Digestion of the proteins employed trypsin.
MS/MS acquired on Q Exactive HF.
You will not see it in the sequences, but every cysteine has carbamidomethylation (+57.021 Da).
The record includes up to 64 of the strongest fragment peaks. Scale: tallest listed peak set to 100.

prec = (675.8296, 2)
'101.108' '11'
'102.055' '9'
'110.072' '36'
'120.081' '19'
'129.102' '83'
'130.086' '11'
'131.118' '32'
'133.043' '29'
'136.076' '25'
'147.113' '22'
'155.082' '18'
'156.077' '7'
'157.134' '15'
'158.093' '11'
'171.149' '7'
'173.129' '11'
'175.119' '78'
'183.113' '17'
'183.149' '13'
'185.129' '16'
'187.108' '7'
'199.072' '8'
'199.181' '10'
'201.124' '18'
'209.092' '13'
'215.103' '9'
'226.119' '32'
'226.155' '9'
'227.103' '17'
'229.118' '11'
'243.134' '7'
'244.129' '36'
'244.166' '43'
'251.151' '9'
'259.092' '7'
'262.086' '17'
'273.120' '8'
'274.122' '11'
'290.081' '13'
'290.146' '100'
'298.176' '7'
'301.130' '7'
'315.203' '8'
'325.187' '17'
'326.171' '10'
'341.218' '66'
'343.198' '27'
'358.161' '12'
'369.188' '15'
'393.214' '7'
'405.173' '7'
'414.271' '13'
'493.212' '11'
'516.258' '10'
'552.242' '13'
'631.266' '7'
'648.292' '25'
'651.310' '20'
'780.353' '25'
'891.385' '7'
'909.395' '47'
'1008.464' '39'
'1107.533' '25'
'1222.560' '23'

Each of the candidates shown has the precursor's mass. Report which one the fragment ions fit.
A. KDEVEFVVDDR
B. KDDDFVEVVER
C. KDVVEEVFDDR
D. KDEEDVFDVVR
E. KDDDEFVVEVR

Final answer: C, KDVVEEVFDDR. The b and y ions that match come to 6 for A, 4 for B, 12 for C, 4 for D and 4 for E.

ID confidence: very strong, 99%
Fragment assignments: y2 = 290.146; y1 = 175.119; y7 = 909.395; y8 = 1008.464; b2 = 244.129; b2-H2O = 226.119; b3 = 343.198; y6 = 780.353; y9 = 1107.533; y10 = 1222.560; y5 = 651.310; immonium F = 120.081; internal VE-CO = 201.124; b3-H2O = 325.187; b2-NH3 = 227.103; y4 = 552.242; internal VEE = 358.161; internal VE = 229.118; a1 = 101.108; y1-NH3 = 158.093; b3-NH3 = 326.171; internal DV = 215.103; immonium E = 102.055; a3 = 315.203; y2-NH3 = 273.120; internal EE = 259.092; internal DV-CO = 187.108; y3 = 405.173; y7-H2O = 891.385